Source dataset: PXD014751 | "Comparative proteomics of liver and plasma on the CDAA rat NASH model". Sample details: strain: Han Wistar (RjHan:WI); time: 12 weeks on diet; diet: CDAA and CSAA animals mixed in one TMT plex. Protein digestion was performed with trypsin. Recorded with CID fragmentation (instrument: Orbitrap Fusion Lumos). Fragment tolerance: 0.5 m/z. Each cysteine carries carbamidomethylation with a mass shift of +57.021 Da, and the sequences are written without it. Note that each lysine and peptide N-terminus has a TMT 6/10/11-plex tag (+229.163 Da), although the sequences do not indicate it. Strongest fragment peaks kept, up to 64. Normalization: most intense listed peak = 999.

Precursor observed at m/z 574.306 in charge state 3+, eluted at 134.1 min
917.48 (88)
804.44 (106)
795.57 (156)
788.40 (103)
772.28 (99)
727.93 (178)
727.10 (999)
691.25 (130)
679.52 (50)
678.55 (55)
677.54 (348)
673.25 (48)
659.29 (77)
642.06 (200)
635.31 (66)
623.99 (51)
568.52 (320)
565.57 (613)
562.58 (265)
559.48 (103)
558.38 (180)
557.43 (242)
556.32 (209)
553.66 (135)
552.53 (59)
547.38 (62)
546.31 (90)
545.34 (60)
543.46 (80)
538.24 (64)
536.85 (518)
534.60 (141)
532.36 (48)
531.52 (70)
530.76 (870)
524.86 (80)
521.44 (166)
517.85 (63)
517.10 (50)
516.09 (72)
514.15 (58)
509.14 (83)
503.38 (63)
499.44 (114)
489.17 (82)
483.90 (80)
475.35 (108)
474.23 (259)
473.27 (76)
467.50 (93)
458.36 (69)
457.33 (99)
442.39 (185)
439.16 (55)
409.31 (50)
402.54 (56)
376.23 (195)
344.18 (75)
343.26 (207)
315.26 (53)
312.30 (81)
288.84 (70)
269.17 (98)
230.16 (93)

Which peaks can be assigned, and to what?
* 269.17 = y2+
* 288.84 = y5++
* 457.33 = b3+
* 467.50 = y8++
* 530.76 = b13+++
* 568.52 = parent-H2O+++
* 642.06 = b10++
* 659.29 = b5+
* 677.54 = b11++
* 691.25 = y6+
* 727.10 = b12++
* 788.40 = b6+
* 795.57 = b13++
* 804.44 = y7+
* 917.48 = b7+

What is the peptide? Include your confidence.
AGVTTEEIDHAVHL
Probability: 0.99
Not ruled out: n/a

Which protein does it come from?
Methionine aminopeptidase (Metap1, D3ZE72), residues 191 to 204; the same sequence is also encoded elsewhere (other genes: 1).

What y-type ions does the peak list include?
y2, y5, y6, y7 and y8.

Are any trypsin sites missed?
Count: 0.